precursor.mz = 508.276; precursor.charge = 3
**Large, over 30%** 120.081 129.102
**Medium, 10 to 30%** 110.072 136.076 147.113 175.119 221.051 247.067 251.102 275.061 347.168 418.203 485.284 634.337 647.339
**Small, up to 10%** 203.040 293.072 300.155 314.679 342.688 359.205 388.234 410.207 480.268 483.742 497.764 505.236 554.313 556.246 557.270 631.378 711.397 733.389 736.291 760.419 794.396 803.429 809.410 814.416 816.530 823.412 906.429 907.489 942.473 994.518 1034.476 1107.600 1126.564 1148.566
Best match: TKGELSFEKDQLK (high)
Theoretical neutral mass: 1521.8039 Da
Matched intensity: 42%
Bonds covered: 7 of 12
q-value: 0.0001
Protein: PC-esterase domain-containing protein 1B (Pced1b, Q8BGX1)
Species: Mus musculus
Observed mass: 1521.806 Da
Identified fragments: 147.113 is y1, 631.378 is y5, 760.419 is y6, 907.489 is y7, 994.518 is y8, 497.764 is y8^2, 1107.600 is y9, 647.339 is y11^2, 129.102 is y1-H2O, 300.155 is b6-NH3^2, 120.081 is immonium F

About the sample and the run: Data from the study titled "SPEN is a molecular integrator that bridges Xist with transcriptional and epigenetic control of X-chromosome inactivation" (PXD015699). The sample derives from Mus musculus. Recorded for this sample: material: nuclear extract; extract: GFP-trap immunoprecipitate. The proteins were cleaved with trypsin. MS/MS on Q Exactive HF-X, fragmentation by HCD.